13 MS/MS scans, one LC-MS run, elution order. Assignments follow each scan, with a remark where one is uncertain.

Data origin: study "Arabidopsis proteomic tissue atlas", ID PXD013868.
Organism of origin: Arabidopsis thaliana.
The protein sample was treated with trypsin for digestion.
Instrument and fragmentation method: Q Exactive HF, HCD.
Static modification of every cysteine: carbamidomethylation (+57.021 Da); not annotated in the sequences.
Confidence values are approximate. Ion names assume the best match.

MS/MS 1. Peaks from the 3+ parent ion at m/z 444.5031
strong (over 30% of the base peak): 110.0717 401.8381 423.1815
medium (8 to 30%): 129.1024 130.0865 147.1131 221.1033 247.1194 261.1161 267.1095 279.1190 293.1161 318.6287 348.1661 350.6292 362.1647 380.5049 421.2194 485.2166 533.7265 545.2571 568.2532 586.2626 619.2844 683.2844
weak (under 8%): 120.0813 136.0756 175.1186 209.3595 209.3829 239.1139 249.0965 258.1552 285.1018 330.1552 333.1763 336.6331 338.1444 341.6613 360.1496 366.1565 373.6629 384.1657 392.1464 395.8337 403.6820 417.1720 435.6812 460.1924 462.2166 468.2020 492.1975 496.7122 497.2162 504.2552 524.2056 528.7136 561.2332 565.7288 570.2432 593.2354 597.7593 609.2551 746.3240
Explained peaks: immonium H = 110.0717 | immonium Y = 136.0756 | y1 = 175.1186 | b2-CH4SO = 221.1033 | b2 = 285.1018 | b4++ = 293.1161 | b5++ = 350.6292 | b3-CH4SO = 384.1657 | y7++ = 524.2056
Sequence: HM(+15.99)YHDMYM(+31.99)R
Confidence in the match: doubtful, 30%
Alternatives: HM(+15.99)YHDM(+31.99)YMR, doubtful, 10%

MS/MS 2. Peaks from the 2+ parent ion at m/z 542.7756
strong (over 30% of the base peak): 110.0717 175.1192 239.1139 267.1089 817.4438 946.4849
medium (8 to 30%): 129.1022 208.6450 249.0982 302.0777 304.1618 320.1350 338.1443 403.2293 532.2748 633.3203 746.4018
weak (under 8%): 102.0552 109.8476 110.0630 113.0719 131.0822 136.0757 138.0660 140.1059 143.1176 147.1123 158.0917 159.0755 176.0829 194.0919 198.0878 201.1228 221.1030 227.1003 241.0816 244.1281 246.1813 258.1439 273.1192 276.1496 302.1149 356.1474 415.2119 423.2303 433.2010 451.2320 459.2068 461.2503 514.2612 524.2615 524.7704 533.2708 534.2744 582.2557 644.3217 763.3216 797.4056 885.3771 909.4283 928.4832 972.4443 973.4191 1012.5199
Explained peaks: immonium E = 102.0552 | immonium H = 110.0717 | y1-NH3 = 158.0917 | y1 = 175.1192 | a2 = 239.1139 | b2-H2O = 249.0982 | b2 = 267.1089 | y2-NH3 = 273.1192 | b3-H2O = 320.1350 | b3 = 338.1443 | y3 = 403.2293 | b4 = 451.2320 | int TELD = 459.2068 | y4-H2O = 514.2612 | y4 = 532.2748 | prec-H2O++ = 533.2708 | b5-H2O = 534.2744 | y5 = 633.3203 | y6 = 746.4018 | y7 = 817.4438 | b8 = 909.4283 | y8-H2O = 928.4832 | y8 = 946.4849
Sequence: HEALTELDR selected as M+1
Confidence in the match: confident, 99%
Alternatives: -
Modifications: none
Backbone bonds with an ion: 7 of 8
Order not fixed by the main ion series: L7-D8

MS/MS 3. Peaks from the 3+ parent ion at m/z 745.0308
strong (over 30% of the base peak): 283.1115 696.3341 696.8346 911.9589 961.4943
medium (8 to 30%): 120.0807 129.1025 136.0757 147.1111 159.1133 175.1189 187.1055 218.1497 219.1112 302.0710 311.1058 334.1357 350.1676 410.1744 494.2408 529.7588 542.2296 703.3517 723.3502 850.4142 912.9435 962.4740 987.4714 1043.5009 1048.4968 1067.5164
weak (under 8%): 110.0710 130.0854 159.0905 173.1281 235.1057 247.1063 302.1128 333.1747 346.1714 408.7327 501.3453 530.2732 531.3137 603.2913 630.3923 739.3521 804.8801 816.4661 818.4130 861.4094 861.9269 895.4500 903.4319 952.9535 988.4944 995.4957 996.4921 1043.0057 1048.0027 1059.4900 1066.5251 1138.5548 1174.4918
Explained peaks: immonium Y = 136.0757 | immonium W = 159.0905 | y1 = 175.1189 | b2-CH4SO = 247.1063 | a2 = 283.1115 | b2 = 311.1058 | y6++ = 408.7327 | b3 = 410.1744 | y4 = 501.3453 | b8++ = 529.7588 | y5 = 630.3923 | y12++ = 804.8801 | y6 = 816.4661 | b7 = 895.4500 | y14-NH3++ = 903.4319 | y14++ = 911.9589 | y15++ = 961.4943 | y16++ = 1043.0057 | y16++ M+1 = 1043.5009
Sequence: M(+15.99)YVTLDRYENDWEVVKR selected as M+1
Confidence in the match: confident, 99%
Alternatives: -
Modifications: oxidation on M1
Backbone bonds with an ion: 10 of 16
Protein match: 2,3-bisphosphoglycerate-independent phosphoglycerate mutase 1 (PGM1, O04499)
Location: 206-222
Order not fixed by the main ion series: T4-L5, D6-R7, E9-D11, V14-K16

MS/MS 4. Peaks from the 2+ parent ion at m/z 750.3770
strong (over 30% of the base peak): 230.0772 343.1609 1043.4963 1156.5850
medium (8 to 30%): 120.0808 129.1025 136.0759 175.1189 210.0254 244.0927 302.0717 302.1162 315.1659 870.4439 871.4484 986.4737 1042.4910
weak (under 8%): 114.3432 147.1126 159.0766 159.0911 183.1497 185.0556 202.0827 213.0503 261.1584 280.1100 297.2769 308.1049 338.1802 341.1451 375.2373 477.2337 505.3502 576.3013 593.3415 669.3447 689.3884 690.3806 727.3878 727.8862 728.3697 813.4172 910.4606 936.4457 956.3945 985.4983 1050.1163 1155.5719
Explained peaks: immonium Y = 136.0759 | y1 = 175.1189 | a2 = 202.0827 | b2-NH3 = 213.0503 | b2 = 230.0772 | a3 = 315.1659 | y2 = 338.1802 | b3 = 343.1609 | y5 = 593.3415 | y7 = 813.4172 | y8 = 870.4439 | y8 M+1 = 871.4484 | y10 = 1042.4910 | b11-H2O = 1043.4963 | y11 = 1155.5719 | y11 M+1 = 1156.5850
Sequence: DNIIGDGGYGVVYR selected as M+2
Confidence in the match: confident, 99%
Alternatives: -
Modifications: none
Backbone bonds with an ion: 8 of 13
Order not fixed by the main ion series: D1-N2, G5-D6, G8-Y9, G10-V12

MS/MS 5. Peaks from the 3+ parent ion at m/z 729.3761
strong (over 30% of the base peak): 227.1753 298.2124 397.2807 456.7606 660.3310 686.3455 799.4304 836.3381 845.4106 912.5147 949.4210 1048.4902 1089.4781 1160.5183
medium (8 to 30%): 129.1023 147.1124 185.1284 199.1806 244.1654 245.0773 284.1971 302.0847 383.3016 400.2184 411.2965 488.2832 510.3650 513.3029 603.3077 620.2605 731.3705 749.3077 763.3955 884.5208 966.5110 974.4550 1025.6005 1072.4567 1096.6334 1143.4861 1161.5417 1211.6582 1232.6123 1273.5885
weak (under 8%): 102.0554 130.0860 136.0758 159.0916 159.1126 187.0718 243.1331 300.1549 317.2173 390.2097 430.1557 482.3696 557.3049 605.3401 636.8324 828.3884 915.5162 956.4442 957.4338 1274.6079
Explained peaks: immonium E = 102.0554 | y1-H2O = 129.1023 | y1-NH3 = 130.0860 | y1 = 147.1124 | y3++ = 159.1126 | int LA = 185.1284 | int AD = 187.0718 | int LL-CO = 199.1806 | int LL = 227.1753 | int EL = 243.1331 | int DE = 245.0773 | int LLA = 298.2124 | int LAD = 300.1549 | y3 = 317.2173 | b7++ = 400.2184 | int LLLA = 411.2965 | int ADEN = 430.1557 | b8++ = 456.7606 | y5 = 488.2832 | b9++ = 513.3029 | b5 = 557.3049 | y6 = 603.3077 | y7 = 660.3310 | b6 = 686.3455 | y8 = 731.3705 | b14++ = 763.3955 | b7 = 799.4304 | y9-NH3 = 828.3884 | y9 = 845.4106 | a8 = 884.5208 | b8 = 912.5147 | y10-H2O = 956.4442 | y10-NH3 = 957.4338 | y10 = 974.4550 | b9 = 1025.6005 | y11-NH3 = 1072.4567 | y11 = 1089.4781 | b10 = 1096.6334 | y12-NH3 = 1143.4861 | y12 = 1160.5183 | b11 = 1211.6582
Sequence: SRAELELLLADENAGDGNGLK selected as M+1
Confidence in the match: confident, 99%
Alternatives: -
Modifications: none
Backbone bonds with an ion: 14 of 20
Order not fixed by the main ion series: S1-L5, G17-N18, G19-L20

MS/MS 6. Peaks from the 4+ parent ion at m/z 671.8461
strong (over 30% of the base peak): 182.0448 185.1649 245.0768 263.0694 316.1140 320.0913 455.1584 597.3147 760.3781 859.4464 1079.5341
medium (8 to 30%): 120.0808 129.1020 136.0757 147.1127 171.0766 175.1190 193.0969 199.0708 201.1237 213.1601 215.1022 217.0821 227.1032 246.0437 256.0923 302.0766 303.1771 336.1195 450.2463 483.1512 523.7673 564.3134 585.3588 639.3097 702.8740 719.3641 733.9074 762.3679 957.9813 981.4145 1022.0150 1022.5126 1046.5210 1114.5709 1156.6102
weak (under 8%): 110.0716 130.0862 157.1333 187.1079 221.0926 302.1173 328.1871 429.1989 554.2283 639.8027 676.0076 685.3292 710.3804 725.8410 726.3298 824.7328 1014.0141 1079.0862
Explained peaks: immonium H = 110.0716 | y1-H2O = 129.1020 | y1-NH3 = 130.0862 | immonium Y = 136.0757 | y1 = 147.1127 | a2 = 185.1649 | b2 = 213.1601 | b3 = 328.1871 | y5 = 585.3588 | y18+++ = 719.3641 | y16++ = 957.9813 | y17++ = 1022.0150 | y17++ M+1 = 1022.5126 | y10 = 1156.6102
Sequence: LVDEALQCVEELKSPSYHPELVK selected as M+1
Confidence in the match: fairly confident, 85%
Alternatives: -
Modifications: only the fixed ones
Backbone bonds with an ion: 8 of 22
Order not fixed by the main ion series: L1-V2, E4-A5, C8-K13, S14-H18, P19-V22

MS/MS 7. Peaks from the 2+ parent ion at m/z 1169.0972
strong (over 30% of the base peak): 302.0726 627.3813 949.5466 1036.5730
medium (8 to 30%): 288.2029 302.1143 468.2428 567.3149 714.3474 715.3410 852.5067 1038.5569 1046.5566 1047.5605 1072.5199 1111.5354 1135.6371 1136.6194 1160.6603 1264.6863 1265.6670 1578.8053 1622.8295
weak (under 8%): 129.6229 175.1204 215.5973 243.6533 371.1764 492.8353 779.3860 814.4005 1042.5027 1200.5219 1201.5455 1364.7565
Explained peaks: y1 = 175.1204 | y2 = 288.2029 | b5 = 468.2428 | b6 = 567.3149 | y5 = 627.3813 | b7 = 714.3474 | y7 = 852.5067 | y8 = 949.5466 | y9 = 1036.5730 | y10 = 1135.6371 | b11 = 1200.5219 | y11 = 1264.6863
Sequence: AGEPLVM(+15.99)EEVEVSPPQPLEIR selected as M+2
Confidence in the match: confident, 99%
Alternatives: -
Modifications: oxidation on M7
Backbone bonds with an ion: 11 of 20
Order not fixed by the main ion series: A1-L5, E8-V10, P15-Q16, P17-E19

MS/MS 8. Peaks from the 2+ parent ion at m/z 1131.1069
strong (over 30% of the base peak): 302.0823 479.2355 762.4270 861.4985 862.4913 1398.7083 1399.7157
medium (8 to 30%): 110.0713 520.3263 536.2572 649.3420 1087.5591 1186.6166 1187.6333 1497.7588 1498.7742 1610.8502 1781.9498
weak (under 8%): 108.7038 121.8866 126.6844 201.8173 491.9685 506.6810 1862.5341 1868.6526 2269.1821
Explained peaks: immonium H = 110.0713 | b5 = 479.2355 | b6 = 536.2572 | b7 = 649.3420 | b8 = 762.4270 | b9 = 861.4985 | y15++ = 862.4913 | y9 = 1087.5591 | y10 = 1186.6166 | y12 = 1398.7083 | y12 M+1 = 1399.7157 | y13 = 1497.7588 | y13 M+1 = 1498.7742 | y14 = 1610.8502
Sequence: NAGVHGLLVPDVPLEETETLR selected as M+2
Confidence in the match: fairly confident, 90%
Alternatives: -
Modifications: none
Backbone bonds with an ion: 7 of 20
Order not fixed by the main ion series: N1-H5, P10-D11, P13-R21

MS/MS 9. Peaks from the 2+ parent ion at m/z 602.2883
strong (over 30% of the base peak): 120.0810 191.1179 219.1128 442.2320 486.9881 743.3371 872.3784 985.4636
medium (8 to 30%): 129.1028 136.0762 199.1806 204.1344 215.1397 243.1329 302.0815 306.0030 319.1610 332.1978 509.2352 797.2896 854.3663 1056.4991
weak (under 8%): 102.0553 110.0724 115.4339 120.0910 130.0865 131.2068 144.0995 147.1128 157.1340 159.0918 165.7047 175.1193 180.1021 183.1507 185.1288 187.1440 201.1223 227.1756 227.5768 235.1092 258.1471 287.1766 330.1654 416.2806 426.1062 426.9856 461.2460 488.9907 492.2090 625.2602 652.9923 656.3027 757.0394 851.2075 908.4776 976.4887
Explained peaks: immonium E = 102.0553 | immonium F = 120.0810 | y1-H2O = 129.1028 | y1-NH3 = 130.0865 | y1 = 147.1128 | int AL-CO = 157.1340 | immonium W = 159.0918 | int AL = 185.1288 | a2 = 191.1179 | y2 = 204.1344 | int LE-CO = 215.1397 | b2 = 219.1128 | int SF = 235.1092 | int LE = 243.1329 | y3 = 319.1610 | int LES = 330.1654 | b3 = 332.1978 | y4-NH3 = 492.2090 | y4 = 509.2352 | y5 = 656.3027 | y6 = 743.3371 | y7-H2O = 854.3663 | y7 = 872.3784 | y8 = 985.4636 | y9 = 1056.4991
Sequence: FALESFW(+3.99)DGK
Confidence in the match: fairly confident, 90%
Alternatives: -
Modifications: oxidation to kynurenine on W7
Backbone bonds with an ion: 9 of 9
Order not fixed by the main ion series: none

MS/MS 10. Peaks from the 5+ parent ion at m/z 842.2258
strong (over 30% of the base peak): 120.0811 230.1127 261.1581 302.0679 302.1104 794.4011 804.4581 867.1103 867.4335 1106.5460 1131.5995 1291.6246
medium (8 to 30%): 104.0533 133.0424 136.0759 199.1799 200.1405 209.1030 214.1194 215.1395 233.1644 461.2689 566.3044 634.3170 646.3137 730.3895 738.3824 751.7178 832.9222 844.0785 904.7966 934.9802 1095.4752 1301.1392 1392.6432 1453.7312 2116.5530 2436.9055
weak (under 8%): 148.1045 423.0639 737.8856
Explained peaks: immonium M = 104.0533 | immonium F = 120.0811 | immonium C(cam) = 133.0424 | b2 = 209.1030 | int LT = 215.1395 | y3 = 261.1581 | y5 = 461.2689 | y11++ = 566.3044 | y12++ = 646.3137 | b23+++ = 794.4011 | y8 = 804.4581 | b25+++ = 867.1103 | b26+++ = 904.7966 | y11 = 1131.5995 | y12 = 1291.6246
Sequence: HAVLGAANSRPDLILTGHQDNAEFALAMCPTEPFVLSGGK selected as M+2
Confidence in the match: tentative, 55%
Alternatives: -

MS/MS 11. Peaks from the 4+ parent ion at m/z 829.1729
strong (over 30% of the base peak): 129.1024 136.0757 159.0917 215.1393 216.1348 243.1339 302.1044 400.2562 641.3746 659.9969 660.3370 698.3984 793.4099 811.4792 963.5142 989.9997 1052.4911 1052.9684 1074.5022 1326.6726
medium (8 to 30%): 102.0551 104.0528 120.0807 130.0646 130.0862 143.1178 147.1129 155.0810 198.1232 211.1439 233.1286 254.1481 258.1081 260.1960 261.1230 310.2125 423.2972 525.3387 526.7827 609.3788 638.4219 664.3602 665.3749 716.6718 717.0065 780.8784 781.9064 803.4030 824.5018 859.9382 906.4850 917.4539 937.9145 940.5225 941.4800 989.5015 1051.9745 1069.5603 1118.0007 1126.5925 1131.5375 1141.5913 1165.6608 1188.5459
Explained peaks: immonium E = 102.0551 | immonium F = 120.0807 | y1-H2O = 129.1024 | y1-NH3 = 130.0862 | immonium Y = 136.0757 | y1 = 147.1129 | immonium W = 159.0917 | b2-H2O = 198.1232 | b2 = 216.1348 | int GEA = 258.1081 | y2 = 260.1960 | int PLV = 310.2125 | int PLVL = 423.2972 | b5 = 525.3387 | int PLVLW = 609.3788 | b6 = 638.4219 | y5 = 641.3746 | y6 = 698.3984 | y20+++ = 716.6718 | y20+++ M+1 = 717.0065 | y14++ = 780.8784 | y7 = 811.4792 | b7 = 824.5018 | y17++ = 917.4539 | y8 = 940.5225 | y9 = 1069.5603 | y20++ = 1074.5022 | y22++ = 1131.5375 | b11 = 1165.6608 | y23++ = 1188.5459 | y12 = 1326.6726
Sequence: SKPLVLWLNGGPGCSSVAYGEAEEIGPFHIK selected as M+1
Confidence in the match: fairly confident, 95%
Alternatives: SKPLVLWLN(+0.98)GGPGCSSVAYGEAEEIGPFHIK, doubtful, 5%
Modifications: only the fixed ones
Backbone bonds with an ion: 17 of 30
Order not fixed by the main ion series: S1-K2, P3-V5, P12-C14, S15-V17, A18-Y19, G20-A22, P27-H29

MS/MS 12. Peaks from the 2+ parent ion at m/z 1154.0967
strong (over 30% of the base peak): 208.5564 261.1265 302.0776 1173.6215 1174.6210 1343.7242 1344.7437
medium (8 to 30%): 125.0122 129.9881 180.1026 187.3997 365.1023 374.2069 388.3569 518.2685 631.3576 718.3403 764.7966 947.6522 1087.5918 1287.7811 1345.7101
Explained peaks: b2 = 261.1265 | b3 = 374.2069 | y4 = 518.2685 | y5 = 631.3576 | y10 = 1173.6215 | y10 M+1 = 1174.6210 | y12 = 1343.7242
Sequence: LM(+15.99)LETEEVGISIVQDLSQQR selected as M+3
Confidence in the match: fairly confident, 90%
Alternatives: -
Modifications: oxidation on M2
Backbone bonds with an ion: 6 of 19
Order not fixed by the main ion series: L1-M2, E4-V8, G9-I10, S11-D15, S17-R20

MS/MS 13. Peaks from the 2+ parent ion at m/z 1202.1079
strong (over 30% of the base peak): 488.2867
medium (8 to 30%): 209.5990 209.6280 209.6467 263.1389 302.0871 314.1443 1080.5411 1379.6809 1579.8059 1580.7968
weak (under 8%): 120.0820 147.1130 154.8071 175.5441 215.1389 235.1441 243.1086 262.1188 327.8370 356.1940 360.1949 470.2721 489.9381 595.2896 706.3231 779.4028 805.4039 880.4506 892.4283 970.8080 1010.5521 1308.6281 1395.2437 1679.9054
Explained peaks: immonium F = 120.0820 | y1 = 147.1130 | a2 = 235.1441 | int FN = 262.1188 | b2 = 263.1389 | int NAQ = 314.1443 | y4 = 488.2867 | b5 = 595.2896 | b6-NH3 = 706.3231 | y6 = 779.4028 | b7-NH3 = 805.4039 | y7 = 880.4506 | b8-NH3 = 892.4283 | y9 = 1080.5411 | y11 = 1308.6281 | y12 = 1379.6809 | y14 = 1579.8059 | y14 M+1 = 1580.7968
Sequence: YVFNAQVSLADLAETYQPPFK selected as M+2
Confidence in the match: fairly confident, 95%
Alternatives: -
Modifications: none
Backbone bonds with an ion: 10 of 20
Order not fixed by the main ion series: Y1-V2, F3-A5, Q6-V7, S8-L9, D11-L12, A13-E14, Y16-Q17, P18-F20